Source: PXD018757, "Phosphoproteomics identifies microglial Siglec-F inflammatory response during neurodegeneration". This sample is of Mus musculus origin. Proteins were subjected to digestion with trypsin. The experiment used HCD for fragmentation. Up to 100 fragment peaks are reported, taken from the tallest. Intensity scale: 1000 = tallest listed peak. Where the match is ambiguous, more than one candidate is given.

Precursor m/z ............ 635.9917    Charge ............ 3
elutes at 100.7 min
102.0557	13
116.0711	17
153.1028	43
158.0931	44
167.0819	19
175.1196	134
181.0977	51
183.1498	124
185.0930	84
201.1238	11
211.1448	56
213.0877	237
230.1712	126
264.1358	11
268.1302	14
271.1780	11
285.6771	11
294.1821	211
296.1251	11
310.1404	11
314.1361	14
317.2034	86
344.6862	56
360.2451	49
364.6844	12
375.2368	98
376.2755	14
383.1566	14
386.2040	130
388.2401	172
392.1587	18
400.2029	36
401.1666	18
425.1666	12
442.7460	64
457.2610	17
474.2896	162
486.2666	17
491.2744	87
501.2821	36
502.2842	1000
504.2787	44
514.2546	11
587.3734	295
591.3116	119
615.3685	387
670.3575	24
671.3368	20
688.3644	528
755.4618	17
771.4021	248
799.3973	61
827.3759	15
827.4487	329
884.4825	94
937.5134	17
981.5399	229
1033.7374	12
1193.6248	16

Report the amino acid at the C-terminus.
Arginine (R).

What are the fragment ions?
E immonium	102.0557
y1-NH3	158.0931
internal PS-H2O	167.0819
y1	175.1196
internal IP-CO	183.1498
internal PS	185.0930
internal SI	201.1238
internal IP	211.1448
internal PD	213.0877
cleaved tag	230.1712
y2-NH3	271.1780
internal PSE-H2O	296.1251
internal PDP	310.1404
internal PSE	314.1361
b1	317.2034
y6++	344.6862
a2	360.2451
y3	375.2368
y7-H3PO4++	386.2040
b2	388.2401
internal PLT(+79.97)	392.1587
internal PSES	401.1666
y8-H3PO4++	442.7460
a3	474.2896
y4-H2O	486.2666
y9-H3PO4++	491.2744
b3	502.2842
y4	504.2787
internal PSESI	514.2546
a4	587.3734
y5	591.3116
b4	615.3685
y6-H2O	670.3575
y6-NH3	671.3368
y6	688.3644
y7-H3PO4	771.4021
b6	827.4487
y8-H3PO4	884.4825
y9-H3PO4	981.5399
y11-H3PO4	1193.6248

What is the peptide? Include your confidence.
- (+229.16)-SANIPDPLT(+79.97)PSESIR - firm, 99%